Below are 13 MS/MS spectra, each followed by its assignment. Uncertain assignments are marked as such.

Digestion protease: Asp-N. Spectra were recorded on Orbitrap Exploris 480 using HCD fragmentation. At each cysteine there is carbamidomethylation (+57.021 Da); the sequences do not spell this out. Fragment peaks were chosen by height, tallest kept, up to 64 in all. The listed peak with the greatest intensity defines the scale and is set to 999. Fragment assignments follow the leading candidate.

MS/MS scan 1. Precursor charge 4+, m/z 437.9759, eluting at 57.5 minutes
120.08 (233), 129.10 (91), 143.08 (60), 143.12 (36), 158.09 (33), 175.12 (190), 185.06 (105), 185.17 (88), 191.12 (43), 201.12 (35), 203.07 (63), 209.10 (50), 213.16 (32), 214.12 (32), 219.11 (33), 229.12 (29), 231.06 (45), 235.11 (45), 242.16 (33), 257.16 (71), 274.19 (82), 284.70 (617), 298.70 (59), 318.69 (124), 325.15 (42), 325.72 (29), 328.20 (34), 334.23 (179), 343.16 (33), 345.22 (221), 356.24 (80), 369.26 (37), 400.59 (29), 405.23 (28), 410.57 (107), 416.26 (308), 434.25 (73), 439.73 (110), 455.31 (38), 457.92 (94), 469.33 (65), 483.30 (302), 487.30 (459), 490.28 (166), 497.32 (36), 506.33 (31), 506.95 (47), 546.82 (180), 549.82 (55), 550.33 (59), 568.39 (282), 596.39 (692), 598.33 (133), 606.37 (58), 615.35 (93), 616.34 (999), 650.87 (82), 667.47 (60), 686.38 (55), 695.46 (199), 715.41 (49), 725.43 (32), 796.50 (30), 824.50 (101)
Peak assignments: 175.12 y1, 318.69 y5(2+), 490.28 y8(2+), 546.82 y9(2+), 615.35 y10(2+), 410.57 y10(3+), 650.87 y11(2+), 434.25 y11(3+), 686.38 y12(2+), 457.92 y12(3+), 506.95 y13(3+), 231.06 b2, 158.09 y1-17, 203.07 a2, 120.08 immonium F
Best hit: DDFAAHLTLEHRAPR
Confidence: 99%
Mods: none | Elemental formula: C76H117N25O23 | Precursor error: -0.5 ppm

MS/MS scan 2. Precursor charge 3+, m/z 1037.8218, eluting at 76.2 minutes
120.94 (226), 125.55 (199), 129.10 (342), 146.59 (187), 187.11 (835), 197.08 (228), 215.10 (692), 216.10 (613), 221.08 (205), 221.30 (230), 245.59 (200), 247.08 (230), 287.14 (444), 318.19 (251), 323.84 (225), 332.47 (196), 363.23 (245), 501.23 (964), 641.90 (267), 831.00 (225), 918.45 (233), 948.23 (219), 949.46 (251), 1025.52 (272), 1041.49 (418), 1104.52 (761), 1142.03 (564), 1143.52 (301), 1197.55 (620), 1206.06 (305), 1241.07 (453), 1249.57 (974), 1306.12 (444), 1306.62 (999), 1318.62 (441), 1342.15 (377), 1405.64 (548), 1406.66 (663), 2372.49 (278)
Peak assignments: 221.08 y2, 918.45 y8, 1104.52 y10, 1318.62 y12, 1405.64 y13, 1041.49 y20(2+), 1142.03 y22(2+), 1206.06 y23(2+), 1249.57 y24(2+), 1306.12 y25(2+), 215.10 b2, 501.23 b5, 1241.07 y24-17(2+), 1197.55 b12-18, 187.11 a2, 216.10 internal TN, 287.14 internal TNA, 1306.62 y25(2+)+i
Best hit: DVTNALSQSNGQGPSHLSVDGEERAIEVDS
Confidence: 90%
Mods: none | Elemental formula: C126H203N39O53 | Precursor error: +1.5 ppm

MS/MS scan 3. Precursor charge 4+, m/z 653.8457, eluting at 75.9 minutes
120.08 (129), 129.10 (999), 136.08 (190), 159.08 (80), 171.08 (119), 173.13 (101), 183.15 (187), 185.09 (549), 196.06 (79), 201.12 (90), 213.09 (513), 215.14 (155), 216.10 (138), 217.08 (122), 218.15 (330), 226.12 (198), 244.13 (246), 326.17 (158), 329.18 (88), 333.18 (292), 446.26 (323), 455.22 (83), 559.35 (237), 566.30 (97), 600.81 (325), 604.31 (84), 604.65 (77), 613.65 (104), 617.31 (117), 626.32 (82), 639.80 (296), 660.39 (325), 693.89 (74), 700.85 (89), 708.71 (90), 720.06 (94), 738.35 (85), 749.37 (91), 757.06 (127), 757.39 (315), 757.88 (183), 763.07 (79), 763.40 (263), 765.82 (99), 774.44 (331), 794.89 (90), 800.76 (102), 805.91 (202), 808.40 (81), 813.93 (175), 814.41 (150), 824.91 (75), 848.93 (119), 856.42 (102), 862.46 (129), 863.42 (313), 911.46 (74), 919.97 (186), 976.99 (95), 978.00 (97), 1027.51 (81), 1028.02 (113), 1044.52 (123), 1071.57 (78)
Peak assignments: 218.15 y2, 333.18 y3, 446.26 y4, 559.35 y5, 660.39 y6, 774.44 y7, 720.06 y19(3+), 763.07 y20(3+), 800.76 y21(3+), 213.09 b2, 326.17 b3, 455.22 b4, 863.42 b15(2+), 919.97 b16(2+), 613.65 b16(3+), 976.99 b17(2+), 1027.51 b18(2+), 201.12 y2-17, 1071.57 y10-17, 911.46 b16-17(2+), 185.09 a2, 215.14 internal TL, 216.10 internal NT, 244.13 internal DK, 329.18 internal INT, 1028.02 b18(2+)+i
Best hit: DPIENEEDRKKAVSNINTLLDKA
Confidence: 99%
Mods: none | Elemental formula: C110H186N32O41 | Precursor error: +3.2 ppm

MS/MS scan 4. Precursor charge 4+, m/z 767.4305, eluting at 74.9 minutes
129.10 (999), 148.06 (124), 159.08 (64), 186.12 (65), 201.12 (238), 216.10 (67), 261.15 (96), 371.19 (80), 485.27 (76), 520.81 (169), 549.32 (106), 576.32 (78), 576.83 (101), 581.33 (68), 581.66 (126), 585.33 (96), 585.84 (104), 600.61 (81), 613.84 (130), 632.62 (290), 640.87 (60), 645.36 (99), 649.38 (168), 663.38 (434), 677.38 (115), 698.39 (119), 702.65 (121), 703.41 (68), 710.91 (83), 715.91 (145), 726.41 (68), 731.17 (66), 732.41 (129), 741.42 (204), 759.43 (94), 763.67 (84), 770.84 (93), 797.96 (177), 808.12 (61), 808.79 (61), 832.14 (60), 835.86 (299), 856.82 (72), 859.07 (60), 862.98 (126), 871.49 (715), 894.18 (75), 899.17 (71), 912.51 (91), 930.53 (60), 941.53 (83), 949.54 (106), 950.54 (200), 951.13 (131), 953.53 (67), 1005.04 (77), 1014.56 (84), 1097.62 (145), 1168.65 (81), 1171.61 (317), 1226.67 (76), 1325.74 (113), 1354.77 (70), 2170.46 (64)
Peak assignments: 148.06 y1, 261.15 y2, 645.36 y6, 715.91 y12(2+), 871.49 y15(2+), 581.33 y15(3+), 949.54 y17(2+), 485.27 b4, 912.51 b8, 520.81 b9(2+), 585.33 b10(2+), 1226.67 b11, 613.84 b11(2+), 1325.74 b12, 663.38 b12(2+), 808.12 b21(3+), 371.19 y3-18, 862.98 y15-17(2+), 1005.04 y18-18(2+), 576.32 b10-18(2+), 201.12 a2, 576.83 b10-18(2+)+i, 581.66 y15(3+)+i, 585.84 b10(2+)+i
Best hit: DLKQKIADKEGVPVDQQRLIFAGKQLE
Confidence: 90%
Mods: none | Elemental formula: C136H228N38O42 | Precursor error: +1.8 ppm

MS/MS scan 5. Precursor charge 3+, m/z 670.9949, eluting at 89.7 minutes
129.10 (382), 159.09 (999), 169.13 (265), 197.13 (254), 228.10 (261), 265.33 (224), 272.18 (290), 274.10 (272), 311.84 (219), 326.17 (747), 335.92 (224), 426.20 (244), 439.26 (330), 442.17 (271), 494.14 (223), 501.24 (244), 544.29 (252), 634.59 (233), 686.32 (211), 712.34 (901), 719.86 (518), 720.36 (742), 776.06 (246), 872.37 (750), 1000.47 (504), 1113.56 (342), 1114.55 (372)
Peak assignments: 712.34 y5, 872.37 y6, 1000.47 y7, 1113.56 y8, 719.86 y11(2+), 274.10 b3, 442.17 b4-18, 169.13 internal PV-28, 197.13 internal PV, 326.17 internal PVE, 439.26 internal IPVE, 159.09 immonium W, 720.36 y11(2+)+i
Best hit: DGTWIPVEIKCPYNYR
Confidence: 90%
Mods: only the fixed ones | Elemental formula: C92H135N23O26S | Precursor error: -2.0 ppm

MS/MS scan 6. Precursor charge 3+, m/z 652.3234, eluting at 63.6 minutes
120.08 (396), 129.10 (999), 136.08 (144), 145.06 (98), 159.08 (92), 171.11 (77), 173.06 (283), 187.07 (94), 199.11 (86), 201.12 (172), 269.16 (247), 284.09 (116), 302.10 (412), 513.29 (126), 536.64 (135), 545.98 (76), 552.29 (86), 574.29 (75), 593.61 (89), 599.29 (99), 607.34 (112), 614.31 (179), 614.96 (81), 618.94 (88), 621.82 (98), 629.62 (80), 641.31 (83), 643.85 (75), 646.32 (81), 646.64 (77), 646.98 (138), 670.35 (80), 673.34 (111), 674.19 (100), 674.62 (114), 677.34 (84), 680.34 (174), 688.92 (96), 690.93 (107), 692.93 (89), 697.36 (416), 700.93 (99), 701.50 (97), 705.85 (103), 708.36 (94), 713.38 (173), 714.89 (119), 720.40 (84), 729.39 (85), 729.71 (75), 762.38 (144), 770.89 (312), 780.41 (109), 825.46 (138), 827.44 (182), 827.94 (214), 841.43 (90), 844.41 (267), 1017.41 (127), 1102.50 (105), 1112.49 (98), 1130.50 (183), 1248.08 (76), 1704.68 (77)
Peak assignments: 269.16 y2, 697.36 y6, 825.46 y7, 513.29 y9(2+), 713.38 y12(2+), 770.89 y13(2+), 827.44 y14(2+), 173.06 b2, 302.10 b3, 1017.41 b9, 1130.50 b10, 680.34 y6-17, 762.38 y13-17(2+), 284.09 b3-18, 1112.49 b10-18, 145.06 a2, 1102.50 a10, 646.32 precursor-18(3+), 646.64 precursor-17(3+), 646.98 precursor-17(3+)+i, 827.94 y14(2+)+i
Best hit: DGEIDERDSLKSLNNHL
Confidence: 99%
Mods: none | Elemental formula: C80H131N25O32 | Precursor error: +4.7 ppm

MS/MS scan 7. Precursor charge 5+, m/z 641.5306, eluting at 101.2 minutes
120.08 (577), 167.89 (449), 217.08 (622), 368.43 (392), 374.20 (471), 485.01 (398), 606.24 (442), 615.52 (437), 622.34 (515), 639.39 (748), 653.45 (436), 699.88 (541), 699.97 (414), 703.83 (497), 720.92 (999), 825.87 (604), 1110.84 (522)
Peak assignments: 639.39 y10(2+), 720.92 y11(2+), 703.83 b11(2+), 825.87 b13(2+), 217.08 a2, 120.08 immonium F
Best hit: DEYKNMNRQLNEDIYKLKRRIESTF
Confidence: 60%
Also possible: other (confidence 40%)

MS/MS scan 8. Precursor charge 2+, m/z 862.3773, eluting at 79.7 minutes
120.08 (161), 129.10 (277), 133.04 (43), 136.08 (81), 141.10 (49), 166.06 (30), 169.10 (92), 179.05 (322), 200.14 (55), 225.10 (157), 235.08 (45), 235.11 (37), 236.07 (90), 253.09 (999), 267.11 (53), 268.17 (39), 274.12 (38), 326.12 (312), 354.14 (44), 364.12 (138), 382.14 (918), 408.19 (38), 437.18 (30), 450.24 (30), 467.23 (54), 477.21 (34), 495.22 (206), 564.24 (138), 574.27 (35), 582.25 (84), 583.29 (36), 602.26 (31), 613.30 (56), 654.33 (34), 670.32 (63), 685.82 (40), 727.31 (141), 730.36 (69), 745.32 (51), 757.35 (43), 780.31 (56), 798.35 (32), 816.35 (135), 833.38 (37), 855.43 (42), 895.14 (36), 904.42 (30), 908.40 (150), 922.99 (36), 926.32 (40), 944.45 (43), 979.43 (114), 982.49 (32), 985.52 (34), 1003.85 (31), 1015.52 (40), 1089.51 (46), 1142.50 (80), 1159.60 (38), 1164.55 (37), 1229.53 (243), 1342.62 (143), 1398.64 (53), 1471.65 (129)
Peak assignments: 179.05 y1, 326.12 y2, 780.31 y6, 908.40 y7, 979.43 y8, 1142.50 y9, 1229.53 y10, 1342.62 y11, 1471.65 y12, 253.09 b2, 382.14 b3, 495.22 b4, 582.25 b5, 745.32 b6, 816.35 b7, 944.45 b8, 1398.64 b12, 235.08 b2-18, 364.12 b3-18, 477.21 b4-18, 564.24 b5-18, 727.31 b6-18, 798.35 b7-18, 1089.51 b9-18, 225.10 a2, 354.14 a3, 467.23 a4, 200.14 internal AK, 235.11 internal YA, 267.11 internal HE, 450.24 internal SYAK, 120.08 immonium F, 133.04 immonium C(cam), 136.08 immonium Y
Best hit: DHEISYAKYGSFFC
Confidence: 99%
Mods: only the fixed ones | Elemental formula: C79H106N18O24S | Precursor error: +3.0 ppm

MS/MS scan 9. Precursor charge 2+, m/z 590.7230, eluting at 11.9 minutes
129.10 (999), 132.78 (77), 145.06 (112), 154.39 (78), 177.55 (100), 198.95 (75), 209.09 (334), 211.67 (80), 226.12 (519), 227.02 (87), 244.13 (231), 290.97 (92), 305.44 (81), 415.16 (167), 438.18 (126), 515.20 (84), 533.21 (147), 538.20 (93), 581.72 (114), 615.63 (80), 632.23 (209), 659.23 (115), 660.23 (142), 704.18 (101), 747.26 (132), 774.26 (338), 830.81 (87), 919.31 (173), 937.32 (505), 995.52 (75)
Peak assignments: 415.16 y4, 659.23 y6, 774.26 y7, 937.32 y8, 533.21 y9(2+), 244.13 b2, 919.31 y8-18, 226.12 b2-18, 515.20 b9-18(2+), 581.72 precursor-18(2+), 145.06 internal SG
Best hit: DKYDEDHSGD
Confidence: 99%
Mods: none | Elemental formula: C47H65N13O23 | Precursor error: -0.2 ppm

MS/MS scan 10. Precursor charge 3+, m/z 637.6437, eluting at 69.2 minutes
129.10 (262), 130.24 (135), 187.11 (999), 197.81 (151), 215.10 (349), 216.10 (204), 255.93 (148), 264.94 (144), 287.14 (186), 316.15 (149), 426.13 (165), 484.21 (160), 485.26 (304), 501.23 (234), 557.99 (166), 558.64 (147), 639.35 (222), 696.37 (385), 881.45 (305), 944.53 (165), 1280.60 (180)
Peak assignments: 639.35 y6, 696.37 y7, 881.45 y9, 215.10 b2, 316.15 b3, 501.23 b5, 1280.60 y13-17, 484.21 b5-17, 187.11 a2, 216.10 internal TN, 287.14 internal TNA
Best hit: DVTNALSQSNGQGPSHLSV
Confidence: 90%
Mods: none | Elemental formula: C78H127N25O31 | Precursor error: -1.9 ppm

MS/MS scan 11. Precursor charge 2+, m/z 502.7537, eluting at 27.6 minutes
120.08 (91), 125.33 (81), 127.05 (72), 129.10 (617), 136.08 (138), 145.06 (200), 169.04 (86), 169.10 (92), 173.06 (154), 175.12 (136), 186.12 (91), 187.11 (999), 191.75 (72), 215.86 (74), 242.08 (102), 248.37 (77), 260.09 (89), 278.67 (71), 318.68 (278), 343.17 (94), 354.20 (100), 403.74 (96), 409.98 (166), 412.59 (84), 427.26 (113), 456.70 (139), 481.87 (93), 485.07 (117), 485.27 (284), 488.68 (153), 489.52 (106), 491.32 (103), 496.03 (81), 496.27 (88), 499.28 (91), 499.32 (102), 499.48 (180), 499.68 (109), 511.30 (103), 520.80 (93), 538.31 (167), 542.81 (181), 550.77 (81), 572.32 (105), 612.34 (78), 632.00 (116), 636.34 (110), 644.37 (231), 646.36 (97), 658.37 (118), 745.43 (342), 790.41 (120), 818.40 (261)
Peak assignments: 187.11 y2, 644.37 y6, 745.43 y7, 173.06 b2, 260.09 b3, 818.40 b8, 169.10 y2-18, 242.08 b3-18, 145.06 a2, 790.41 a8
Best hit: DGSTLRTSPA
Confidence: 90%
Mods: none | Elemental formula: C40H69N13O17 | Precursor error: -0.6 ppm | Protein's organism: Trichoplusia ni

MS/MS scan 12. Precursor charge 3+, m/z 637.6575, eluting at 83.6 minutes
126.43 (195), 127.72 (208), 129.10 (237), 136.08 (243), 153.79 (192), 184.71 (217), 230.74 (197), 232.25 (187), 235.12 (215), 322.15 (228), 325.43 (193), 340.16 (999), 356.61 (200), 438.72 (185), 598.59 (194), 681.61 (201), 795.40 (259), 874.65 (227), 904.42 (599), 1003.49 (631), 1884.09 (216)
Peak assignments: 340.16 y3, 795.40 y8, 904.42 b8, 1003.49 b9, 322.15 y3-18, 235.12 internal PH, 136.08 immonium Y
Best hit: DSPRLDGYVLASSPIPHS
Confidence: 60%
Also possible: other (confidence 40%)

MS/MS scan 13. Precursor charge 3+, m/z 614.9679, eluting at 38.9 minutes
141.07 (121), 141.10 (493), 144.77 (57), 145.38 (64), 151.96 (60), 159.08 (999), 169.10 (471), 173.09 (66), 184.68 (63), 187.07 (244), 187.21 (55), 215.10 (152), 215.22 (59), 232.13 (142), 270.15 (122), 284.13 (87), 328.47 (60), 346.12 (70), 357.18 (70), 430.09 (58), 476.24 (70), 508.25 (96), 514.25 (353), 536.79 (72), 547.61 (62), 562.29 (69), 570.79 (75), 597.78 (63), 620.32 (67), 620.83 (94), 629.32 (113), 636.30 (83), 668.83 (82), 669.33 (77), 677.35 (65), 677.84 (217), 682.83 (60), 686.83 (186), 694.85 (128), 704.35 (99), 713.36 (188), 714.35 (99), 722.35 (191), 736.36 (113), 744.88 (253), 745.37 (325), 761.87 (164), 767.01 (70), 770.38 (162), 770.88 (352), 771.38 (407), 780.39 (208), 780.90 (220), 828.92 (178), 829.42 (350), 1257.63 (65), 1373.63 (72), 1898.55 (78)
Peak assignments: 232.13 y2, 744.88 y14(2+), 780.39 y15(2+), 828.92 y16(2+), 187.07 b2, 284.13 b3, 713.36 b14(2+), 770.88 b15(2+), 215.10 y2-17, 736.36 y14-17(2+), 704.35 b14-18(2+), 761.87 b15-18(2+), 159.08 a2, 270.15 internal PAT, 357.18 internal PATS, 745.37 y14(2+)+i, 771.38 b15(2+)+i, 780.90 y15(2+)+i, 829.42 y16(2+)+i
Best hit: DAPATSGDNNRKVVDANV
Confidence: 90%
Mods: none | Elemental formula: C74H123N25O30 | Precursor error: -2.7 ppm